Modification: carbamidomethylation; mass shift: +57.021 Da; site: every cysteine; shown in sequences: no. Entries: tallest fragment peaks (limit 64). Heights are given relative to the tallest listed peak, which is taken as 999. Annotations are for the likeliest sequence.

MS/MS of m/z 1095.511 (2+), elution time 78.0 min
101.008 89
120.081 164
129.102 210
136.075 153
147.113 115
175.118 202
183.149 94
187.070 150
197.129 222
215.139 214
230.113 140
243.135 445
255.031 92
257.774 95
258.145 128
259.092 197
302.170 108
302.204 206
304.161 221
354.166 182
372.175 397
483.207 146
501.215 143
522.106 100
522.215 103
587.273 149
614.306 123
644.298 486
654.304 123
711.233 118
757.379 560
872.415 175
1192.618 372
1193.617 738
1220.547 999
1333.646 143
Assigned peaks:
ion	m/z
imm(Y)	136.075
y_1	175.118
int(GE)	187.070
a_2	215.139
b_2	243.135
int(EE)	259.092
y_2	304.161
b_3-H2O	354.166
b_3	372.175
b_4-H2O	483.207
b_4	501.215
y_5	587.273
b_5	614.306
y_6	644.298
y_7	757.379
y_8	872.415
y_11	1220.547
y_12	1333.646
Sequence: ELEELENIGQYDLGPGEER, probability 99%
PTMs: none
Formula: C93H144N24O37
Theoretical neutral mass: 2189.0124 Da
Share of listed intensity explained: 61%
Cleavages seen: 12 of 18
Protein's organism: Phaeodactylum tricornutum
Residues whose order the peaks leave open: E1-L2, E6-N7, G9-Y11, P15-E17

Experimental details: The sample analysed here came from Phaeodactylum tricornutum. Sample details: strain: Pt1 CCMP2561; material: cells; time: 7 days. Protein digestion was performed with trypsin. Acquired on Q Exactive HF with HCD.